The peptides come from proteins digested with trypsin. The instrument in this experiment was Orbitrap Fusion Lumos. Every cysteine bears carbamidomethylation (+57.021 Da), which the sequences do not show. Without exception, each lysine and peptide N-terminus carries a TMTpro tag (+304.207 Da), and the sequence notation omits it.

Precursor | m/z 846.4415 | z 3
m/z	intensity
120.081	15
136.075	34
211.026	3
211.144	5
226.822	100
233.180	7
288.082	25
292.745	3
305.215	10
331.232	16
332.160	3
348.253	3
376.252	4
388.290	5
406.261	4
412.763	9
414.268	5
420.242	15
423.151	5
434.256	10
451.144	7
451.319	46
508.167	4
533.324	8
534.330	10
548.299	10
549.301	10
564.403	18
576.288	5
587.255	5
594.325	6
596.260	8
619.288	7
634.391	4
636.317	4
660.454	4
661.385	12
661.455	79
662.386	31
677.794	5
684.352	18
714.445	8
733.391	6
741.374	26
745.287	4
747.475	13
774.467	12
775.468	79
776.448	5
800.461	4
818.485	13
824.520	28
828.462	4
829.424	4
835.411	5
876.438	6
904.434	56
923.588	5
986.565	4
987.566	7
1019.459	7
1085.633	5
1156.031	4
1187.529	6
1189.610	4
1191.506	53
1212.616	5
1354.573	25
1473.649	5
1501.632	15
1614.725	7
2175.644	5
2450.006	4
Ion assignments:
- 451.319: y1
- 564.403: y2
- 661.455: y3
- 331.232: y3 2+
- 824.520: y4
- 412.763: y4 2+
- 923.588: y5
- 434.256: b1
- 684.352: b3
- 741.374: b4
- 904.434: b5
- 1019.459: b6
- 1191.506: b8
- 1354.573: b9
- 1501.632: b10
- 1614.725: b11
- 406.261: a1
- 876.438: a5
- 1473.649: a10
- 211.144: int(PI)
- 288.082: int(N[Deamidated]GD)
- 451.144: int(YN[Deamidated]GD)
- 120.081: immonium F
- 136.075: immonium Y
- 305.215: tag ion
Proposed peptide: ESYGYN[Deamidated]GDYFLVYPIK
Estimated probability: 99%
Mods: deamidation on N6
Calculated monoisotopic mass: 2536.3023 Da
Precursor error: +0.2 ppm
Observed mass: 2536.303 Da
Residues whose order the peaks leave open: S2-Y3, G7-D8